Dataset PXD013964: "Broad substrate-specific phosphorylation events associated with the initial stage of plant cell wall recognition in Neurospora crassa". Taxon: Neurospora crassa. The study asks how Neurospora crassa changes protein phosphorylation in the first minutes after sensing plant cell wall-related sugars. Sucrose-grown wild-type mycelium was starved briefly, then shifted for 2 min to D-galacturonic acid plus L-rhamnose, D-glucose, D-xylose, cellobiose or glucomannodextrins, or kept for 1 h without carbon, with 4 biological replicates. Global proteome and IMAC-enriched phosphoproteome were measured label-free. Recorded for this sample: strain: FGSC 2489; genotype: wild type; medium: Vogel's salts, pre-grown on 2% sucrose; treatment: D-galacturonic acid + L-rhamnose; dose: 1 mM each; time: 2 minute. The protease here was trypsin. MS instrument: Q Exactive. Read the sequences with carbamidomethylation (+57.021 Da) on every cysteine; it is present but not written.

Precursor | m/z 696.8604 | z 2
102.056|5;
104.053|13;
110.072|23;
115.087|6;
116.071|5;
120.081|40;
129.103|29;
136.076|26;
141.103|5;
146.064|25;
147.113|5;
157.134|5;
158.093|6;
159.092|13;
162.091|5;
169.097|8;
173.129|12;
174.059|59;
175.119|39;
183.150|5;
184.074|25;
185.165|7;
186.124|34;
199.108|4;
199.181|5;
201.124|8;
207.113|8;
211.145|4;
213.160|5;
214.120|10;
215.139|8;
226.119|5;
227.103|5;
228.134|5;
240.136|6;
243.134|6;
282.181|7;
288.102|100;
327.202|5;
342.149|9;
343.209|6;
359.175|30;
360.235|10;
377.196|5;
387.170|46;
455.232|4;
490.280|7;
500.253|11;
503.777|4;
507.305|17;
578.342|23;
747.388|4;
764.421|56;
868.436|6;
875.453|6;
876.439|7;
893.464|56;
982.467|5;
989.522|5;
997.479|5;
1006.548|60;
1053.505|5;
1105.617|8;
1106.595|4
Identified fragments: y1 +R at 175.119, y3 +GK at 360.235, y4 +F at 507.305, y5 +A at 578.342, y6 +W at 764.421, y7 +E at 893.464, y8 +L at 1006.548, y8++ at 503.777, y9 +V at 1105.617, b1 +[Acetyl]-M at 174.059, b2 +N at 288.102, b3 +V at 387.170, b4 +L at 500.253, y1-NH3 at 158.093, y3-NH3 at 343.209, y4-NH3 at 490.280, y6-NH3 at 747.388, y7-H2O at 875.453, y7-NH3 at 876.439, y8-NH3 at 989.522, a1 at 146.064, a3 at 359.175, internal-VL-CO at 185.165, internal-GK at 186.124, internal-VL at 213.160, internal-NV at 214.120, internal-LE-CO at 215.139, internal-LE at 243.134, internal-NVL at 327.202, imm(E) at 102.056, imm(M) at 104.053, imm(F) at 120.081, imm(W) at 159.092
Best match: [Acetyl]-MNVLEWAFGKR (secure, 99%)
Modifications: acetylation on the N-terminus | Calculated monoisotopic mass: 1391.7020 Da | Precursor error: +3.1 ppm | Explained intensity: 74% | Bond coverage: 9 of 10 | Protein match: SNF7 family protein (NCU00435, Q7RXS4) | Species: Neurospora crassa | Measured neutral mass: 1391.706 Da